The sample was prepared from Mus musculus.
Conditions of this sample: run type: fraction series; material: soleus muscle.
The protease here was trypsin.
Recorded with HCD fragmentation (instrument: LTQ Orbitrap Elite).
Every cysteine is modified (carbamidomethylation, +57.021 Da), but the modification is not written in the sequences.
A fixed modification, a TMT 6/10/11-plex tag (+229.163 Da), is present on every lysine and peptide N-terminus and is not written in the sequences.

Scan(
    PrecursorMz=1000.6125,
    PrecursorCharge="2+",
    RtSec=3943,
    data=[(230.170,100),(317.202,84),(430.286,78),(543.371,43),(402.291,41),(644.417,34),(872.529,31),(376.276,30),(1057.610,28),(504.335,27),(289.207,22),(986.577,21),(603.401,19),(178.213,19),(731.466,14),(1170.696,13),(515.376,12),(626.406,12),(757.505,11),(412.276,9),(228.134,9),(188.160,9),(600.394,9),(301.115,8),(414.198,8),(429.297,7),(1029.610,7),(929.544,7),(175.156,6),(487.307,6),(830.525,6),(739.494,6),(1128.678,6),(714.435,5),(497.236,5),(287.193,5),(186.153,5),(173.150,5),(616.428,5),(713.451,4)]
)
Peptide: SIITLDGGALVQVQK
Match probability: 99%
Modified residues: only the fixed ones
Molecular formula: C84[13C]8H160N20[15N]2O26
Calculated mass: 1999.2083 Da
Precursor mass error: +1.1 ppm
Explained intensity: 89%
Cleavages seen: 14 of 14
Protein: Fatty acid-binding protein, adipocyte (Fabp4, P04117)
Location: 83-97
Measured neutral mass: 1999.210 Da
Fragment ions: {"376.276": "y1", "504.335": "y2", "603.401": "y3", "731.466": "y4", "830.525": "y5", "317.202": "b1", "430.286": "b2", "543.371": "b3", "644.417": "b4", "757.505": "b5", "872.529": "b6", "929.544": "b7", "986.577": "b8", "1057.610": "b9", "1170.696": "b10", "487.307": "y2-NH3", "713.451": "y4-H2O", "714.435": "y4-NH3", "412.276": "b2-H2O", "626.406": "b4-H2O", "739.494": "b5-H2O", "289.207": "a1", "402.291": "a2", "515.376": "a3", "616.428": "a4", "1029.610": "a9", "228.134": "internal VQ", "301.115": "internal DGGA", "230.170": "tag ion"}